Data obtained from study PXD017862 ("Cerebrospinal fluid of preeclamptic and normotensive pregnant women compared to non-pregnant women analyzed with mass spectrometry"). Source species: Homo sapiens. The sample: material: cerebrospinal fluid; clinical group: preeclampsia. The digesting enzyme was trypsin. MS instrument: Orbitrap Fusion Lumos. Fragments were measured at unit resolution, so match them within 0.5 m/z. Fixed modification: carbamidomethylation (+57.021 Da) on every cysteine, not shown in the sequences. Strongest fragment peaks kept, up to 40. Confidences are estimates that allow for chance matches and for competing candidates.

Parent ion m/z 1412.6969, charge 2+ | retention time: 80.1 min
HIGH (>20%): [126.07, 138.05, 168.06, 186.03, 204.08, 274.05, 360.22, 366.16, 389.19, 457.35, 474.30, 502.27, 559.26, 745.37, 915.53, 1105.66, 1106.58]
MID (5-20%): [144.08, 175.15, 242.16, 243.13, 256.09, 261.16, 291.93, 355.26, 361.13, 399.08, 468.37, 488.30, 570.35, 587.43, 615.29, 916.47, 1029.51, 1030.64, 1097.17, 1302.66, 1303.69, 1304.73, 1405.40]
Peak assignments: {"1105.66": "y20 2+", "502.27": "b5", "474.30": "a5", "915.53": "y8", "745.37": "y6", "559.26": "y5", "360.22": "y3", "488.30": "y4", "243.13": "b2-H2O", "1029.51": "y9", "587.43": "a6", "1302.66": "y11", "261.16": "b2", "1303.69": "y11 isotope", "175.15": "y1", "615.29": "b6", "916.47": "y8 isotope"}
Peptide matches:
1. LFLGALPGEDSSTSFCLNGLWAQGQR, probability 90%
Molecular formula: C125H190N34O39S
Calculated monoisotopic mass: 2823.3650 Da
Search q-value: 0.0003
Neutral mass: 2823.379 Da
Order taken from the database: L1-F2, L3-A5, P7-F15, C16-L17, G19-L20, G24-Q25